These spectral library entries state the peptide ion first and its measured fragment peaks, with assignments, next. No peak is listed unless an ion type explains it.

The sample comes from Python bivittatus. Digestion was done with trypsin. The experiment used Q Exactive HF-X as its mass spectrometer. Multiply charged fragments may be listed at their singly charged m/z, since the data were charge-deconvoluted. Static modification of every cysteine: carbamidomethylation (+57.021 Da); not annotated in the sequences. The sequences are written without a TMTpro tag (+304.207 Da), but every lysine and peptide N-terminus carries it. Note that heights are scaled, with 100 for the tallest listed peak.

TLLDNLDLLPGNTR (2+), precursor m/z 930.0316
1859.0558=100(parent)  770.4521=43(y7)
1112.6064=30(y10)  544.2841=22(y5)
1089.6123=18(b7)  747.4581=14(b4)
406.2622=12(b1)  527.2573=10(y5-NH3)
175.1190=9(y1)  519.3464=9(b2)
1227.6349=9(y11)  305.2145=9(intact tag)
1453.8020=9(y13)  1340.7189=8(y12)
1202.6953=8(b8)  1315.7825=8(b9)
632.4305=7(b3)  657.3679=6(y6)
861.4998=5(b5)  885.4788=5(y8)
974.5852=3(b6)  1095.5789=2(y10-NH3)
998.5669=2(y9)  378.2674=2(a1)
269.1247=2(int PGN)  276.1667=2(y2)
373.1836=2(y3-NH3)  370.1711=2(int PGNT)
112.0873=1(Imm-R-NH3)
Probability: 0.99

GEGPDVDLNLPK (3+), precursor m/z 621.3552
548.3727=100(y2)  760.3797=52(b5)
974.4753=49(b7)  451.3200=19(y1)
548.3018=17(b3)  491.2785=15(b2)
859.4478=15(b6)  305.2144=10(intact tag)
201.1234=8(int DL-CO)  742.3691=8(b5-H2O)
1201.6017=7(b9)  732.3893=6(a5)
270.1085=6(int GPD)  228.1343=6(int LN)
213.0869=5(int PD)  1314.6851=5(b10)
362.2359=5(b1)  229.1182=4(int DL)
831.4532=4(a6)  427.1825=4(int PDVD)
1087.5563=4(b8)  956.4643=4(b7-H2O)
661.4565=3(y3)  200.1393=3(int LN-CO)
775.5001=3(y4)  215.1026=3(int DV)
530.2894=3(b3-H2O)  758.4732=3(y4-NH3)
343.1612=2(int DLN)  312.1551=2(int PDV)
Probability: 0.99